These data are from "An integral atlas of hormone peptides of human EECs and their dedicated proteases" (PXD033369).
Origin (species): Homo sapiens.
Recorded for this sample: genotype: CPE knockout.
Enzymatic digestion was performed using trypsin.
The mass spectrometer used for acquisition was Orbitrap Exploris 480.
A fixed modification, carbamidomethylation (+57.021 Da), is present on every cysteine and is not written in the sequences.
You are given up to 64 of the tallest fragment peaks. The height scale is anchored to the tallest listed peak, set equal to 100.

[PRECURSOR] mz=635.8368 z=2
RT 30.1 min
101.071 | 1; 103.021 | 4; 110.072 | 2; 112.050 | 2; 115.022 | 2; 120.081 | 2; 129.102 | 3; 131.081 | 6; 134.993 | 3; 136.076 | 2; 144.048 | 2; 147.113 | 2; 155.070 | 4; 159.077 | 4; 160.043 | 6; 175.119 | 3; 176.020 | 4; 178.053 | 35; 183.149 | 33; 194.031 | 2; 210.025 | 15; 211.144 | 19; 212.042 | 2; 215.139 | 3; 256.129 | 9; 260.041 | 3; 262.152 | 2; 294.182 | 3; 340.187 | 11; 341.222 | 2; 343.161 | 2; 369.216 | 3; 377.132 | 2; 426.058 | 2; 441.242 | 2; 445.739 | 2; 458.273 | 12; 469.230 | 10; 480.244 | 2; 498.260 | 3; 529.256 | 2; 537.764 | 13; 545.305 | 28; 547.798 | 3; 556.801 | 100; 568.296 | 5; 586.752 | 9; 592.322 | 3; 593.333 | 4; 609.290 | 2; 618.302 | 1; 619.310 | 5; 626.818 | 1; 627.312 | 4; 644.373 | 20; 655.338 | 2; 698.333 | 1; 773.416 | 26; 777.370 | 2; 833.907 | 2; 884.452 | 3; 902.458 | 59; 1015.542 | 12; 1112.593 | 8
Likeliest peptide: SAPIEEVSPVSR
Est. probability: 0.99
PTMs: none; Molecular formula: C54H91N15O20; Calculated mass: 1269.6565 Da; Matched intensity: 71%; Protein: Epidermal growth factor receptor kinase substrate 8-like protein 2 (EPS8L2, Q9H6S3); Protein positions: 442-453; Observed mass: 1269.659 Da; Peptide ends: one end was not made by the enzyme; Order not fixed by the main ion series: P9-V10
Interpreted peaks: {"556.80": "y10^2", "902.46": "y8", "183.15": "int PI-CO", "545.31": "y5", "773.42": "y7", "644.37": "y6", "211.14": "int PI", "1015.54": "y9", "458.27": "y4", "340.19": "int PIE", "469.23": "int PIEE", "256.13": "b3", "1112.59": "y10", "131.08": "a2", "568.30": "int PIEEV", "159.08": "b2", "884.45": "y8-H2O", "175.12": "y1", "547.80": "y10-H2O^2", "498.26": "b5", "592.32": "y11^2", "369.22": "b4", "609.29": "b6-H2O", "480.24": "b5-H2O", "262.15": "y2", "441.24": "y4-NH3"}